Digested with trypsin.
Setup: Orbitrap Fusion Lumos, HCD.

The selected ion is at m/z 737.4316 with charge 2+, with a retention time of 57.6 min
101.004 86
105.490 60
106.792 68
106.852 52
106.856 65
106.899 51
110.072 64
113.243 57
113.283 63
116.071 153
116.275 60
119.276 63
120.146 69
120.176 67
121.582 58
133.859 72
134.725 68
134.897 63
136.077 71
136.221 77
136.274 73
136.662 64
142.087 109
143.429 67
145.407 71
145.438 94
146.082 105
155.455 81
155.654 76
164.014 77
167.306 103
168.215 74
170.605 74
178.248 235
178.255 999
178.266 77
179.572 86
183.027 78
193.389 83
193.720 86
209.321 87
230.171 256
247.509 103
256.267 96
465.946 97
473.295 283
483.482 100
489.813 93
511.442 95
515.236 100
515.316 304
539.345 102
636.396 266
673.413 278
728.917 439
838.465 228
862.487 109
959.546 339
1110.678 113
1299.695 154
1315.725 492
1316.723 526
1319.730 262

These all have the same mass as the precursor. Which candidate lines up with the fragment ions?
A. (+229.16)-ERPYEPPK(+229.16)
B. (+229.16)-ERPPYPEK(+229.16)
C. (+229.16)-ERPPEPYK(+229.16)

Choice C ((+229.16)-ERPPEPYK(+229.16)). Matched fragment ions of the b and y series: 3 for A, 3 for B and 6 for C.

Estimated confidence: 0.90
Fragment annotation:
ion	m/z
Y immonium	136.077
cleaved tag	230.171
b2	515.316
y2	539.345
y3	636.396
prec-NH3++	728.917
b5	838.465
y5	862.487
y6	959.546